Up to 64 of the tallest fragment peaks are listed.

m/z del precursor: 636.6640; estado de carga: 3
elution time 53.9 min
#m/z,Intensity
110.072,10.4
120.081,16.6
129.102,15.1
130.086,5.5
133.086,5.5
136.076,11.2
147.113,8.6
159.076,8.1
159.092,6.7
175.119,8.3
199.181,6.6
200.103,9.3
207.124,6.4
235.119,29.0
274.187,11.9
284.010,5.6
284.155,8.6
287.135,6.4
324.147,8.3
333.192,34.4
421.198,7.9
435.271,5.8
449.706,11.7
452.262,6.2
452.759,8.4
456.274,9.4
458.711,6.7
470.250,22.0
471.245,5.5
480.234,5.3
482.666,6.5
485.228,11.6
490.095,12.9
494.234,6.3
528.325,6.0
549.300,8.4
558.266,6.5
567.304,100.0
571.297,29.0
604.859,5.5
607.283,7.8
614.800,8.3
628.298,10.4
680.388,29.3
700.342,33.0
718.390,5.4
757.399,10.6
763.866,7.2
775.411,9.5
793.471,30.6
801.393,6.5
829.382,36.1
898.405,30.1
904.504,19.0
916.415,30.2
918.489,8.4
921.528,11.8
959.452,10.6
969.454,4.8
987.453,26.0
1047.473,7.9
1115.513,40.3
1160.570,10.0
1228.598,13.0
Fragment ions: 110.07: H immonium | 129.10: y1-H2O | 130.09: y1-NH3 | 147.11: y1 | 159.08: SA internal | 159.09: W immonium | 200.10: AQ internal | 207.12: PH-CO internal | 235.12: PH internal | 284.16: y4(2+) | 287.14: SAQ internal | 324.15: HW internal | 333.19: y2 | 421.20: PHW internal | 449.71: b7-H2O(2+) | 452.76: y7-NH3(2+) | 456.27: b3 | 458.71: b7(2+) | 470.25: y3 | 485.23: b8-H2O(2+) | 494.23: b8(2+) | 567.30: y4 | 571.30: b4 | 614.80: b10(2+) | 680.39: y5 | 700.34: b5 | 793.47: y6 | 801.39: a6 | 829.38: b6 | 898.41: b7-H2O | 904.50: y7-NH3 | 916.42: b7 | 921.53: y7 | 959.45: a8 | 987.45: b8 | 1115.51: b9 | 1228.60: b10
Proposed sequence: RLWDEESAQLLPHWK, probability 99%
Mods: none; Formula: C88H130N24O24; Protein's organism: Homo sapiens

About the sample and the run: Sample source (organism): Homo sapiens. Which fragmentation method? HCD.